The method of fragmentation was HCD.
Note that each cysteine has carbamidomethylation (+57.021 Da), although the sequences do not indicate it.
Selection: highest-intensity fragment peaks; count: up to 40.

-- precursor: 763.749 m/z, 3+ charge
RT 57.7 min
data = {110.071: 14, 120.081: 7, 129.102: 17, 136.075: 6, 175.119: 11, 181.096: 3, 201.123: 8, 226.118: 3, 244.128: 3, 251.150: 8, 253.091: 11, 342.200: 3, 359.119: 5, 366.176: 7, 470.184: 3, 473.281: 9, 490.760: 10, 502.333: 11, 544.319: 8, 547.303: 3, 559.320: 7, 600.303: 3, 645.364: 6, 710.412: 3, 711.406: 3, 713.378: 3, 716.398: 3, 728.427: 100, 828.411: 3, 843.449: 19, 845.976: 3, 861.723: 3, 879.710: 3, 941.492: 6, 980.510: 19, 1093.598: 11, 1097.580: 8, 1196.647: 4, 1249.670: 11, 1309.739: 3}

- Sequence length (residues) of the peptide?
  Residues: 20.

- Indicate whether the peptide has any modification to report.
  Negative.

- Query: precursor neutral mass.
  First m/z − 1.00728, then × 3: 2288.225 Da.

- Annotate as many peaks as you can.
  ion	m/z
y1 +R	175.12
y4 +TLL	502.33
y6 +PE	728.43
y7 +D	843.45
y8 +H	980.51
y8++	490.76
y9 +L	1093.60
y9++	547.30
y11 +GV	1249.67
b2 +KD	244.13
b5 +QDI	600.30
b6 +L	713.38
b7 +D	828.41
b8 +L	941.49
b10 +VG	1097.58
b11 +V	1196.65
b12 +L	1309.74
y6-H2O	710.41
y6-NH3	711.41
b2-H2O	226.12
b4-NH3	470.18
int. LH	251.15
int. HD	253.09
int. DIL	342.20
int. DQD	359.12
int. LHD	366.18
H immonium	110.07

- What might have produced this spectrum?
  {"KDQDILDLVGVLHDPETLLR": "99%"}

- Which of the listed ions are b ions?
  b2, b5, b6, b7, b8, b10, b11 and b12.

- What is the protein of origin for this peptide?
  Porphobilinogen deaminase (HMBS, P08397), residues 227 to 246.

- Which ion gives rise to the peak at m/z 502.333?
  m/z 502.333 corresponds to y4, i.e. the last 4 residues (TLLR), charge 1+.

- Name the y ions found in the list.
  y1, y4, y6, y7, y8, y9 and y11.